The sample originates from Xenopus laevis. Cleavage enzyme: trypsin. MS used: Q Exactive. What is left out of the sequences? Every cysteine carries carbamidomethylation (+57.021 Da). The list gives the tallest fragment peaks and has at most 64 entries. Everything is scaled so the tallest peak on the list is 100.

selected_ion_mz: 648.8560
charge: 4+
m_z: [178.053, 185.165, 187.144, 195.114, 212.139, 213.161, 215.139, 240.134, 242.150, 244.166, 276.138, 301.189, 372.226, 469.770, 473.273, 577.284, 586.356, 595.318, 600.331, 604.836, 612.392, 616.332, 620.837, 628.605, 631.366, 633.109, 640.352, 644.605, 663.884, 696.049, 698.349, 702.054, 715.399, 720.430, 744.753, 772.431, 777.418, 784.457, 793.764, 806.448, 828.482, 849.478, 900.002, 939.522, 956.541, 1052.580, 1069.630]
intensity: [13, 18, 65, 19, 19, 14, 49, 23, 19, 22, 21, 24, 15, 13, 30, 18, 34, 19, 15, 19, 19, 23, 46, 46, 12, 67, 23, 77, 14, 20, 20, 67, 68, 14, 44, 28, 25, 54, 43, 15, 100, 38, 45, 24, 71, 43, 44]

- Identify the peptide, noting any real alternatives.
  LTM[Oxidation]KPAHTEGAIEKLQLEITAGPK [confident, 98%]

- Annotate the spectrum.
  y8+ 828.482, precursor-NH3++++ 644.605, y9+ 956.541, y7+ 715.399, a2+ 187.144, y15++ 784.457, b2+ 215.139, y10+ 1069.630, y6+ 586.356, y5+ 473.273, b7-H2O+ 777.418, b17++ 939.522, y3+ 301.189, b6-H2O+ 640.352, y2+ 244.166, internal M[Oxidation]K 276.138, b13++ 698.349, internal LQ 242.150, b11++ 577.284, y4+ 372.226, y13++ 720.430, y12++ 663.884, y9-H2O++ 469.770

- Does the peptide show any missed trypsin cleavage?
  1 missed, following K14.